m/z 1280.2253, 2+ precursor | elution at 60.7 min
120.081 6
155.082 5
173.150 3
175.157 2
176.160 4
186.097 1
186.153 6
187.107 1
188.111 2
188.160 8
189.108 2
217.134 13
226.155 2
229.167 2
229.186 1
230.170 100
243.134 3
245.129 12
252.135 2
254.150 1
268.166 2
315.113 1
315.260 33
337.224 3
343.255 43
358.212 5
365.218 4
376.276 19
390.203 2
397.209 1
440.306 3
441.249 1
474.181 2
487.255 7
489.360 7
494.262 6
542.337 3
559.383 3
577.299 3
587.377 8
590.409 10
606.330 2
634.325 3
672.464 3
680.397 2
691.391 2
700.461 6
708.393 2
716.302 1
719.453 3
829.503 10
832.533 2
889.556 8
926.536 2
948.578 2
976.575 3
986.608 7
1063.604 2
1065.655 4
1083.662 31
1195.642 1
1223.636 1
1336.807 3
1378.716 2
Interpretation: [+229.1629]-IPFLEFSC[+57.0215]PGVPPGLETLK[+229.1629]
Conf.: 0.99
PTMs: a TMT 6/10/11-plex tag on the N-terminus, carbamidomethylation on C8 and a TMT 6/10/11-plex tag on K19
Elemental formula: C115[13C]8H193N23[15N]2O31S
Monoisotopic mass: 2558.4224 Da
Share of listed intensity explained: 87%
Backbone bonds with an ion: 16 of 18
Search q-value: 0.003
Observed mass: 2558.436 Da
Stretches of unproven order: P9-V11
Peak assignments:
- imm. F, 120.081
- internal-PG, 155.082
- internal-PF-CO, 217.134
- cleaved tag, 230.170
- internal-LE, 243.134
- internal-PF, 245.129
- internal-PPG, 252.135
- internal-PGV, 254.150
- internal-PGL, 268.166
- internal-C[+57.0215]PG, 315.113
- a1, 315.260
- b1, 343.255
- internal-PFL, 358.212
- internal-PPGL, 365.218
- y1, 376.276
- internal-FLE, 390.203
- internal-PGLE, 397.209
- b2, 440.306
- internal-PFLE, 487.255
- y2, 489.360
- internal-PPGLE, 494.262
- a3, 559.383
- b3, 587.377
- y3, 590.409
- internal-PFLEF, 634.325
- a4, 672.464
- b4, 700.461
- y4, 719.453
- b5, 829.503
- y5, 832.533
- y6, 889.556
- a6, 948.578
- b6, 976.575
- y7, 986.608
- b7, 1063.604
- y8-H2O, 1065.655
- y8, 1083.662
- a8, 1195.642
- b8, 1223.636
- y11, 1336.807

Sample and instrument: Sample source (organism): Mus musculus. The sample: strain: C57BL/6 background; material: tibialis anterior muscle; health: mixed: healthy and Duchenne muscular dystrophy models; time: 16 weeks of age; multiplexed genotypes: wild type, mdx, mdx52 (3 mice each); fraction: IEF fraction 51. Enzymatic digestion was performed using trypsin. Acquisition: HCD on Q Exactive.